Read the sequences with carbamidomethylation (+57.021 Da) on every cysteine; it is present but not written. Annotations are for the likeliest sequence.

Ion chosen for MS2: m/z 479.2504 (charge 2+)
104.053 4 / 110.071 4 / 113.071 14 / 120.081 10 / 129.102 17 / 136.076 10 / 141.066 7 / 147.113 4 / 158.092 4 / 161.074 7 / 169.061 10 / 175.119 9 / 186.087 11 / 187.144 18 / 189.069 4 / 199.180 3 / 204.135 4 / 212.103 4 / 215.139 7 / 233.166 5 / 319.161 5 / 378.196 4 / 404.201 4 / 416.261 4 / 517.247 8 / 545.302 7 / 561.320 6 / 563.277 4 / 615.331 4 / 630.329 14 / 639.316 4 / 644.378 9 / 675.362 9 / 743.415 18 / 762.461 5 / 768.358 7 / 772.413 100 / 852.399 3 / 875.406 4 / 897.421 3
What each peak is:
* 175.119 = y(1)
* 561.320 = y(4)
* 675.362 = y(5)
* 772.413 = y(6)
* 186.087 = b(2)
* 378.196 = y(6)-NH3++
* 169.061 = b(2)-NH3
* 158.092 = a(2)
* 212.103 = internal NP
Peptide: ANPNCLLR
Match probability: 0.98
Modifications: only the fixed ones; Formula: C39H68N14O12S; Calculated monoisotopic mass: 956.4862 Da; Precursor mass error: +0.1 ppm; Share of listed intensity explained: 41%; Cleavages seen: 4 of 7; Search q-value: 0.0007; Taxon: Nematostella vectensis; Measured neutral mass: 956.486 Da

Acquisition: The sample is from Nematostella vectensis. Cleaved with trypsin. Mass spectrometer: Q Exactive. These are deconvoluted peaks, so an ion of higher charge, the precursor included, can appear at its 1+ m/z.